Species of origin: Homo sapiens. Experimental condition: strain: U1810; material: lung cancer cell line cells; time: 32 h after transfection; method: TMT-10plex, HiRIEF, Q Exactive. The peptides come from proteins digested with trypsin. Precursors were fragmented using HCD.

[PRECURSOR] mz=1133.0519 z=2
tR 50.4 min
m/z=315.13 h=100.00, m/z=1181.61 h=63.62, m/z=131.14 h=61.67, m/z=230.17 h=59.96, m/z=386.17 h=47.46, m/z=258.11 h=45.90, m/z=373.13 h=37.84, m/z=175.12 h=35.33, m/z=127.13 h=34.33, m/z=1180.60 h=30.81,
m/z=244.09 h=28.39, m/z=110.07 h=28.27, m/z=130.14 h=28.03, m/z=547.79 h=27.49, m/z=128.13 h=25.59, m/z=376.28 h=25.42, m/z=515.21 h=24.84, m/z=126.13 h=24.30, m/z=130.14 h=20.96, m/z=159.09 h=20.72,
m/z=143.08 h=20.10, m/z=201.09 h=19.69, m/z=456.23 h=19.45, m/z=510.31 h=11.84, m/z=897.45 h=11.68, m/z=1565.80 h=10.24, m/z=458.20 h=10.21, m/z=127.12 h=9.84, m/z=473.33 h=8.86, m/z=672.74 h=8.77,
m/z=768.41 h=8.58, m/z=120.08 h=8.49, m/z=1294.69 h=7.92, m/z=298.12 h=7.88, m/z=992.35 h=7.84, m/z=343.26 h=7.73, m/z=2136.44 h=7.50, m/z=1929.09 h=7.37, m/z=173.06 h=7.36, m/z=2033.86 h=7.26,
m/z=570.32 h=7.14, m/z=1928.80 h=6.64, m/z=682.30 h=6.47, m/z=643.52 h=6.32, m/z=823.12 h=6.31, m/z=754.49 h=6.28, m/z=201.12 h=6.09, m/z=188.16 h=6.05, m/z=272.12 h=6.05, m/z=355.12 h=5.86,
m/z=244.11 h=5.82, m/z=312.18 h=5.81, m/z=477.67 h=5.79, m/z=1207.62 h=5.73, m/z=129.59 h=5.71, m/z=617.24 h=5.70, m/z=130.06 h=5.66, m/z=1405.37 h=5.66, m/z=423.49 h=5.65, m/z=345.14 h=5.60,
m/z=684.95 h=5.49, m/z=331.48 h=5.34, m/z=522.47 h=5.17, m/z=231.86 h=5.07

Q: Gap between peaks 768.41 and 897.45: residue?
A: The difference is 129.04, which corresponds to glutamate (E), residue mass 129.04.

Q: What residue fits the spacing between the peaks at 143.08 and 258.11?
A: The gap is 115.03, which matches aspartate (D), residue mass 115.03.

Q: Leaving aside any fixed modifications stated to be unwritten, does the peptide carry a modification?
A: Yes. Mods: carbamylation on the N-terminus.

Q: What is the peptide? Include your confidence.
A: [+43.0058]-VDGAEWGVDLPSVEAQLGSHR
Reliability: confident
Lower-ranked matches: none close

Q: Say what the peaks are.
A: {"175.12": "y1", "312.18": "y2", "456.23": "y4", "768.41": "y7", "897.45": "y8", "1180.60": "y11", "143.08": "b1", "258.11": "b2", "315.13": "b3", "386.17": "b4", "515.21": "b5", "244.09": "int. DGA", "272.12": "int. GVD", "373.13": "int. DGAE", "458.20": "int. WGVD", "110.07": "imm(H)", "159.09": "imm(W)"}

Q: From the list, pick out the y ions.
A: y1, y2, y4, y7, y8 and y11.